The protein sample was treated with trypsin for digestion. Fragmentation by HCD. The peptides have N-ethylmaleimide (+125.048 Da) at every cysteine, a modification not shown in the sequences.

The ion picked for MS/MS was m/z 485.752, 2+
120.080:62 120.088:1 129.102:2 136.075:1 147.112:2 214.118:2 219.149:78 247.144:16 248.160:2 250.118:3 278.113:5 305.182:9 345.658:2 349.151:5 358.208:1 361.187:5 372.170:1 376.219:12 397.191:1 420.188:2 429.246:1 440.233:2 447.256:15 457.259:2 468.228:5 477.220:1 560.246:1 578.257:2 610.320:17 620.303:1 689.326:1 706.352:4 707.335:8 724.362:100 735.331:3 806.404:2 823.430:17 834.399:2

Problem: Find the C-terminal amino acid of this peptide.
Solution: Lysine (K).

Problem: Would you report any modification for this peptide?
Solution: No reportable modification.

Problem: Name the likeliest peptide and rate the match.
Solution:
  FVNYAAGTK - 99%

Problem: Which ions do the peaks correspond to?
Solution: 147.112 y(1) | 248.160 y(2) | 305.182 y(3) | 376.219 y(4) | 447.256 y(5) | 610.320 y(6) | 724.362 y(7) | 823.430 y(8) | 247.144 b(2) | 361.187 b(3) | 129.102 y(1)-H2O | 358.208 y(4)-H2O | 429.246 y(5)-H2O | 706.352 y(7)-H2O | 707.335 y(7)-NH3 | 806.404 y(8)-NH3 | 578.257 b(5)-NH3 | 219.149 a(2) | 214.118 VN internal | 250.118 NY-CO internal | 278.113 NY internal | 349.151 NYA internal | 420.188 NYAA internal | 120.080 Imm-F | 136.075 Imm-Y